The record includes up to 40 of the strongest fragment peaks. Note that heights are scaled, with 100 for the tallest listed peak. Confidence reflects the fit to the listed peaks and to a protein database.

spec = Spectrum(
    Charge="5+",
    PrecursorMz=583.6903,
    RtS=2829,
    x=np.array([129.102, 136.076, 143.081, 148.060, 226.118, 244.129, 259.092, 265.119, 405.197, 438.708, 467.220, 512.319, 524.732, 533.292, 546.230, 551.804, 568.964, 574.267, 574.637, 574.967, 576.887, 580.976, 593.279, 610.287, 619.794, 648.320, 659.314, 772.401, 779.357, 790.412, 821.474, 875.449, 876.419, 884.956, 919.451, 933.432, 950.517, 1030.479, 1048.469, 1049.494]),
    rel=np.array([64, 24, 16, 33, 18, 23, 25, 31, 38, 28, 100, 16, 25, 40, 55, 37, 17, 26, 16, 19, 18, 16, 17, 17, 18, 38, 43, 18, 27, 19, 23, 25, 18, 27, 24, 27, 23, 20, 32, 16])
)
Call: EYDRLLEEHAKLQAAVDGPMDKKEE (confidence 0.99)
Mods: none
Molecular formula: C125H200N34O44S
Matched intensity: 69%
Bond coverage: 12 of 24
From protein: B-cell receptor-associated protein 31 (BCAP31, P51572)
Residues: 222-246
Order not fixed by the main ion series: E1-L6, E8-H9, A10-A15, K23-E24
Identified fragments: 467.22 [y8²⁺], 546.23 [b4-H2O], 659.31 [b5-H2O], 533.29 [y4], 405.20 [y3], 648.32 [y5], 148.06 [y1], 265.12 [a2], 438.71 [y7²⁺], 779.36 [y6], 933.43 [y8], 574.27 [y10²⁺], 259.09 [y2-H2O], 875.45 [b15-H2O²⁺], 524.73 [y9²⁺], 919.45 [b7], 136.08 [Imm-Y], 244.13 [int. DK], 1030.48 [b8-H2O], 790.41 [b6], 619.79 [b10-H2O²⁺], 876.42 [y7], 772.40 [b6-H2O], 593.28 [b9²⁺], 143.08 [int. AA], 512.32 [int. RLLE]

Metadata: Sample organism: Homo sapiens. Conditions of this sample: clinical group: histologically normal; time: fetal; material: ovary; extract: basic reversed-phase peptide fractionation; method: basic reversed-phase fractionation, LTQ Orbitrap Elite; fraction: 07. These are HCD spectra.